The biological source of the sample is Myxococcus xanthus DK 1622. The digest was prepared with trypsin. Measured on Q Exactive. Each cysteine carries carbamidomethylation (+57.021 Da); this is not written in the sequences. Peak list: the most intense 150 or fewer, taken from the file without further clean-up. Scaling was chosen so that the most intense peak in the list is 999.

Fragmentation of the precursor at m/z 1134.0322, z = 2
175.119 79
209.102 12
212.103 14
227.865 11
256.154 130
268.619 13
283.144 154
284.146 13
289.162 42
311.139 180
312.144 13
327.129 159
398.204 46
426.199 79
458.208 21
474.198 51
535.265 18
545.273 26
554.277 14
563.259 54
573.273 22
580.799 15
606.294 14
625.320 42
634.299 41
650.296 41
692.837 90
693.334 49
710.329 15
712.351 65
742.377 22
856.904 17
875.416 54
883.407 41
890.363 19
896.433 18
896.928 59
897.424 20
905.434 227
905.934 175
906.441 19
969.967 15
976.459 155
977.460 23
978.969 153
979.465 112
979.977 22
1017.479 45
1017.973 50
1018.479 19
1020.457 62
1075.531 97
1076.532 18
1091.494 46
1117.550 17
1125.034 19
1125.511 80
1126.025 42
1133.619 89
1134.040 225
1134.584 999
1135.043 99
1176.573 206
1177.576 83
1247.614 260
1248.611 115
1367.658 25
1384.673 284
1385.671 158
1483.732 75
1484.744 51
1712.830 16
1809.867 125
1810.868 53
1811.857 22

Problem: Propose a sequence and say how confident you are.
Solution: {"FYFPNDVHATVTYSAQHNR": "secure"}

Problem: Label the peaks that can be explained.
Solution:
| m/z | ion |
|---|---|
| 175.119 | y1 |
| 289.162 | y2 |
| 554.277 | y4 |
| 625.320 | y5 |
| 712.351 | y6 |
| 875.416 | y7 |
| 976.459 | y8 |
| 1075.531 | y9 |
| 1176.573 | y10 |
| 1247.614 | y11 |
| 1384.673 | y12 |
| 692.837 | y12++ |
| 1483.732 | y13 |
| 742.377 | y13++ |
| 1712.830 | y15 |
| 856.904 | y15++ |
| 1809.867 | y16 |
| 905.434 | y16++ |
| 978.969 | y17++ |
| 311.139 | b2 |
| 458.208 | b3 |
| 883.407 | b7 |
| 1020.457 | b8 |
| 1091.494 | b9 |
| 1367.658 | y12-NH3 |
| 896.433 | y16-H2O++ |
| 896.928 | y16-NH3++ |
| 969.967 | y17-H2O++ |
| 283.144 | a2 |
| 1125.034 | prec-H2O++ |
| 1125.511 | prec-NH3++ |
| 1134.040 | prec++ |
| 209.102 | HA internal |
| 212.103 | PN internal |
| 327.129 | PND internal |
| 426.199 | PNDV internal |
| 474.198 | FPND internal |
| 563.259 | PNDVH internal |
| 634.299 | PNDVHA internal |
| 284.146 | a2 iso1 |
| 312.144 | b2 iso1 |
| 693.334 | y12++ iso1 |
| 897.424 | y16-NH3++ iso1 |
| 905.934 | y16++ iso1 |
| 906.441 | y16++ iso2 |
| 977.460 | y8 iso1 |
| 979.465 | y17++ iso1 |
| 1076.532 | y9 iso1 |
| 1177.576 | y10 iso1 |
| 1248.611 | y11 iso1 |
| 1385.671 | y12 iso1 |
| 1484.744 | y13 iso1 |
| 1810.868 | y16 iso1 |
| 1811.857 | y16 iso2 |

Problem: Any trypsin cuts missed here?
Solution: No missed sites.

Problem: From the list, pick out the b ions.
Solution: b2, b3, b7, b8 and b9.

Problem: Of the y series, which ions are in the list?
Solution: y1, y2, y4, y5, y6, y7, y8, y9, y10, y11, y12, y13, y15, y16 and y17.

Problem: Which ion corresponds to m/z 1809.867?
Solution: Assignment for m/z 1809.867: y16, i.e. the last 16 residues (PNDVHATVTYSAQHNR), charge 1+.